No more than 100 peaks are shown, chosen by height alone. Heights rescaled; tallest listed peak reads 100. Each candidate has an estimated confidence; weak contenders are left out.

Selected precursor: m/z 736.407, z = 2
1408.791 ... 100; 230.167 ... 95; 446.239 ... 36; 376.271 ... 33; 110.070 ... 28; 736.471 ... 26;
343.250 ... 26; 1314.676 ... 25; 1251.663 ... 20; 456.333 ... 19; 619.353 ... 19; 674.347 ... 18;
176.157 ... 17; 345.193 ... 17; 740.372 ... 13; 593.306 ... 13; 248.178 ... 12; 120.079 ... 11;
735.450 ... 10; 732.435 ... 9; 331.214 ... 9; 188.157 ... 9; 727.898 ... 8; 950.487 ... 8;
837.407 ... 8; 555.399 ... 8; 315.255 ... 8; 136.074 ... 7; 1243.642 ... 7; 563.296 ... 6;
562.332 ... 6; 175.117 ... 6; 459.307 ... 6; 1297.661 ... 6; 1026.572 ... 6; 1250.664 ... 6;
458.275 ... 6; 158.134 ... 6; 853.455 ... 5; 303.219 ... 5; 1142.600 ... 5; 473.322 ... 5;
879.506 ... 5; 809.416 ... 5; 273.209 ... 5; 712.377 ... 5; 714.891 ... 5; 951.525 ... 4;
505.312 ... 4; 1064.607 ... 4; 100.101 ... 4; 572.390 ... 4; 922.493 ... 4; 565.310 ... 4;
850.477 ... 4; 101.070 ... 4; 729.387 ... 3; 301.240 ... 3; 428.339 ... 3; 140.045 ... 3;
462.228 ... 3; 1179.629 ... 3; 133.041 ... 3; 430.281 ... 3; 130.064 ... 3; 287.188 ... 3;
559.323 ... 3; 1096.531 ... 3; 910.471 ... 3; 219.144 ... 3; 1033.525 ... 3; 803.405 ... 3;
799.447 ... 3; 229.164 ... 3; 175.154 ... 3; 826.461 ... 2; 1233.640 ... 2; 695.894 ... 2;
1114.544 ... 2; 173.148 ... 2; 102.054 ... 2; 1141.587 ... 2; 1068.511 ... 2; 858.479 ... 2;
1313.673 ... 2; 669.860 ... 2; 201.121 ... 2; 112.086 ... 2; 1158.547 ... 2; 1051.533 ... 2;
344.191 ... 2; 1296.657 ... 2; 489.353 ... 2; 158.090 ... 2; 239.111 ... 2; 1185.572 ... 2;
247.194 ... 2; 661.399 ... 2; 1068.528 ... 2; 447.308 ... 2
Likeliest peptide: [TMT6plex]-TDFFLGGEK[TMT6plex] - secure
Matched intensity: 34%; Protein match: Nuclear migration protein nudC (NEMVEDRAFT_v1g161193, A7RPB6); Location: 38-46; Organism: Nematostella vectensis; Measured neutral mass: 1470.799 Da; Residues whose order the peaks leave open: none
Assignments: Imm-E = 102.054, Imm-F = 120.079, intact tag = 230.167, a1 = 303.219, b1 = 331.214, y1 = 376.271, b2 = 446.239, y2 = 505.312, y3 = 562.332, a3 = 565.310, b3 = 593.306, y4 = 619.353, a4 = 712.377, y5 = 732.435, b4 = 740.372, b5 = 853.455, y6 = 879.506, b6 = 910.471, y7 = 1026.572, b8 = 1096.531, y8 = 1141.587

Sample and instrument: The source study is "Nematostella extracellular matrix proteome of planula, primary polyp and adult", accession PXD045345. Organism(s): Nematostella vectensis. Conditions of this sample: material: decellularized mesoglea (extracellular matrix). Proteins were subjected to digestion with trypsin. What were the spectra measured on? Q Exactive.